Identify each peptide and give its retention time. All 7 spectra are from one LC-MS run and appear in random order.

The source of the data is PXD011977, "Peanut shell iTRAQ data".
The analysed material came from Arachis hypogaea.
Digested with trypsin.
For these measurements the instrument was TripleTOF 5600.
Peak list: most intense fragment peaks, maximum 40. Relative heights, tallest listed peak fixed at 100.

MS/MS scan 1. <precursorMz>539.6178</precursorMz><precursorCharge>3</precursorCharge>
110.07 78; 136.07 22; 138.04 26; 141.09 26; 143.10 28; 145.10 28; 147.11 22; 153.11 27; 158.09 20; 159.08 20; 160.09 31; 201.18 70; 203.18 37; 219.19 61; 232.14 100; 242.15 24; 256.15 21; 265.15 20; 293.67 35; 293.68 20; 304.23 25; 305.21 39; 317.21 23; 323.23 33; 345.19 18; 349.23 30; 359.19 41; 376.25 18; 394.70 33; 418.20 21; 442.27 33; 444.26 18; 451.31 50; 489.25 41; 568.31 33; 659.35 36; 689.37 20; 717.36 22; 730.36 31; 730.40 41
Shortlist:
- (+304.21)-HSGMAVAGLAADGR | 99%
Ions assigned: 232.14 [y2], 418.20 [y4], 489.25 [y5], 659.35 [y7], 442.27 [b1], 265.15 [b2²⁺], 293.67 [b3²⁺], 717.36 [b4], 359.19 [b4²⁺], 394.70 [b5²⁺], 158.09 [y1-NH3], 256.15 [b2-H2O²⁺], 568.31 [b3-H2O], 689.37 [a4], 110.07 [Imm-H], 305.21 [intact tag]
RT (min): 10.8

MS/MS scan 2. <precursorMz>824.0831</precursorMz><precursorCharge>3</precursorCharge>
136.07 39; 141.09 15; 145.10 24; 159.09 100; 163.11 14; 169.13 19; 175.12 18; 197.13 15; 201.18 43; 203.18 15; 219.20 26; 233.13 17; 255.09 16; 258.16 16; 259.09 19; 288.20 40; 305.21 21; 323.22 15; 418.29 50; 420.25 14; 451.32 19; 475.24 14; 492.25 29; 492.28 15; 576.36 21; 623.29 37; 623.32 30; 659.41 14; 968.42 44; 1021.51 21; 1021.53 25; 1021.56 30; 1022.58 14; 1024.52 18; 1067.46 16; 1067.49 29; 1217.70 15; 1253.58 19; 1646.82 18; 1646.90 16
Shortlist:
- (+304.21)-ISATQTDPVWVTEDMPYGR | 90%
Ions assigned: 175.12 [y1], 492.25 [y4], 623.29 [y5], 968.42 [y8], 1067.49 [y9], 1253.58 [y10], 418.29 [b1], 576.36 [b3], 1021.56 [b7], 475.24 [y4-NH3], 659.41 [b4-H2O], 169.13 [PV-CO internal], 197.13 [PV internal], 136.07 [Imm-Y], 159.09 [Imm-W]
RT (min): 35.3

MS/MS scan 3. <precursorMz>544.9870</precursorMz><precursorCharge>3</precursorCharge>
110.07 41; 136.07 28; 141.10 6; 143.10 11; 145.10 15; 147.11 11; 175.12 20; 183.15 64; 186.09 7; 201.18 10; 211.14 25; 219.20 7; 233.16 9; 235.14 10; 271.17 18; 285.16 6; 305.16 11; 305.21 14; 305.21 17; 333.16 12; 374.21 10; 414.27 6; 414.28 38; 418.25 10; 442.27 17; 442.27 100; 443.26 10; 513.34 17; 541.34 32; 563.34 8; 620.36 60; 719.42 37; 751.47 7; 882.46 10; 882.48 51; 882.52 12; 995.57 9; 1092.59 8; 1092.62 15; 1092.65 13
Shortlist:
- (+304.21)-HVPIYVGGAFIR | 99%
Ions assigned: 175.12 [y1], 563.34 [y5], 620.36 [y6], 719.42 [y7], 882.48 [y8], 995.57 [y9], 1092.62 [y10], 442.27 [b1], 541.34 [b2], 271.17 [b2²⁺], 751.47 [b4], 418.25 [y3-NH3], 414.28 [a1], 513.34 [a2], 183.15 [PI-CO internal], 186.09 [GGA internal], 211.14 [PI internal], 285.16 [VGGA internal], 333.16 [GGAF internal], 374.21 [PIY internal], 110.07 [Imm-H], 136.07 [Imm-Y], 305.21 [intact tag]
RT (min): 23.1

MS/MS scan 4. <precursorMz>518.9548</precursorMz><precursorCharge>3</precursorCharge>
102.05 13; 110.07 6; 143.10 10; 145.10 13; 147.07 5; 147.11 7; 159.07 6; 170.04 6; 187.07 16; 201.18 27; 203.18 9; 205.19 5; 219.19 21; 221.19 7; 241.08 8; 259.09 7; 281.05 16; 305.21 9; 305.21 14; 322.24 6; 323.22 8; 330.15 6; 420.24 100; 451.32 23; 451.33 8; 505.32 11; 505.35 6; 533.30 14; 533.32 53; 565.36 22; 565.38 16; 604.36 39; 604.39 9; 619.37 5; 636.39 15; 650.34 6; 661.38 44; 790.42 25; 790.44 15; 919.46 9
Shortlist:
- (+304.21)-DLAGEEANK(+304.21) | 99%
Ions assigned: 451.32 [y1], 565.36 [y2], 636.39 [y3], 420.24 [b1], 533.32 [b2], 604.36 [b3], 661.38 [b4], 790.42 [b5], 919.46 [b6], 619.37 [y3-NH3], 505.32 [a2], 159.07 [GE-CO internal], 187.07 [GE internal], 241.08 [EE-H2O internal], 259.09 [EE internal], 102.05 [Imm-E], 305.21 [intact tag]
RT (min): 7.2

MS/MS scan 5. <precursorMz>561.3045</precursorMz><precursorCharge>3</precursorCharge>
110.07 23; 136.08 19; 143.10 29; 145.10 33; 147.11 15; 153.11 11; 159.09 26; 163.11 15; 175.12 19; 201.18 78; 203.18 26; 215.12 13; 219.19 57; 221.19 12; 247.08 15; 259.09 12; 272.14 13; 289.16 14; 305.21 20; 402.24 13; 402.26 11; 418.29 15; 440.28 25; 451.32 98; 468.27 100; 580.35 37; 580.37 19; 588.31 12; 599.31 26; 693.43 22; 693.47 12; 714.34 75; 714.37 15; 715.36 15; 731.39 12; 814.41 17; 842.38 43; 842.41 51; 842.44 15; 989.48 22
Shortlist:
- (+304.21)-YMDQFLEK(+304.21) | 99%
Ions assigned: 451.32 [y1], 580.35 [y2], 693.43 [y3], 468.27 [b1], 599.31 [b2], 714.34 [b3], 842.41 [b4], 989.48 [b5], 440.28 [a1], 136.08 [Imm-Y]
RT (min): 29.5

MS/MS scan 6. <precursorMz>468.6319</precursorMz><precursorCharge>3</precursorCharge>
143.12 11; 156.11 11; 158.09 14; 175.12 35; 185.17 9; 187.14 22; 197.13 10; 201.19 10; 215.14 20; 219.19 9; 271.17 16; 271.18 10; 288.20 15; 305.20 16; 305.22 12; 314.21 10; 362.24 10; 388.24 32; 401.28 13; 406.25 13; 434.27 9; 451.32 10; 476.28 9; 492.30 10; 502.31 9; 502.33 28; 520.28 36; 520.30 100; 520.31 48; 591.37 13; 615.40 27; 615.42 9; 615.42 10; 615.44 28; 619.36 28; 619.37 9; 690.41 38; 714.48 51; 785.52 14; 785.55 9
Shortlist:
- (+304.21)-TNVAVLTILR | 99%
Ions assigned: 175.12 [y1], 288.20 [y2], 401.28 [y3], 502.33 [y4], 615.42 [y5], 714.48 [y6], 785.52 [y7], 406.25 [b1], 520.30 [b2], 619.37 [b3], 690.41 [b4], 158.09 [y1-NH3], 492.30 [a2], 591.37 [a3], 187.14 [LT-CO internal], 215.14 [LT internal], 314.21 [VLT internal]
RT (min): 31.9

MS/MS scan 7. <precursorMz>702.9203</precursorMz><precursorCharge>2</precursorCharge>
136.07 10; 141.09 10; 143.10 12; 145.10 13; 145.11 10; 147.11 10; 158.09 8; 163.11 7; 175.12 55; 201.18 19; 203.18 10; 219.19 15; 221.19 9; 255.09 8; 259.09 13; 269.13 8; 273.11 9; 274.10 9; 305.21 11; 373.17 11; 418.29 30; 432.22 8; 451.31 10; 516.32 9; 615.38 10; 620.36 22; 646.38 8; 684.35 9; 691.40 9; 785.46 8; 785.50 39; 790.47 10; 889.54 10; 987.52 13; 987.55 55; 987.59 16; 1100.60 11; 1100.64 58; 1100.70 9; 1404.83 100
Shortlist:
- (+304.21)-ISDAVVLIDR | 99%
Ions assigned: 175.12 [y1], 516.32 [y4], 615.38 [y5], 785.50 [y7], 987.55 [y9], 418.29 [b1], 620.36 [b3], 691.40 [b4], 790.47 [b5], 889.54 [b6], 158.09 [y1-NH3], 274.10 [SDA internal], 373.17 [SDAV internal], 305.21 [intact tag]
RT (min): 33.4